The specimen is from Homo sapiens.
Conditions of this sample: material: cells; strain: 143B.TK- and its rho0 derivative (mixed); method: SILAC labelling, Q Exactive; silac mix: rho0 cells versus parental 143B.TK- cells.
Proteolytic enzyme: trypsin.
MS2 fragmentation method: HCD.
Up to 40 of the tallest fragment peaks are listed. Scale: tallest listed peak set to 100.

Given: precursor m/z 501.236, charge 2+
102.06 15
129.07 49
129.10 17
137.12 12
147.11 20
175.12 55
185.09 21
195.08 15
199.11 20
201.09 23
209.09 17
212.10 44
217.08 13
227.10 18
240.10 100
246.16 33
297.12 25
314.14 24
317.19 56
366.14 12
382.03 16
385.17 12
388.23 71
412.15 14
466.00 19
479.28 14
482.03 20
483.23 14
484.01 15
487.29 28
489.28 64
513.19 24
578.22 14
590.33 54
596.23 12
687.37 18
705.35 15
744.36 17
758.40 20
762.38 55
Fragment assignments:
240.10: b2
388.23: y4
489.28: y5
317.19: y3
175.12: y1
762.38: y8
590.33: y6
212.10: a2
246.16: y2
297.12: b3
513.19: b5
744.36: y8-H2O
705.35: y7
412.15: b4
217.08: int DT
596.23: b6-H2O
Proposed peptide: [Gln->pyro-Glu]-QQGDTTAAAR - 99%
PTMs: cyclisation to pyroglutamate on the N-terminus; Molecular formula: C39H64N14O17; Matched intensity: 59%; Protein match: Coiled-coil and C2 domain-containing protein 1A (CC2D1A, Q6P1N0); Position in protein: 276-285; Precursor neutral mass: 1000.457 Da; Order not shown by the fragments: Q1-Q2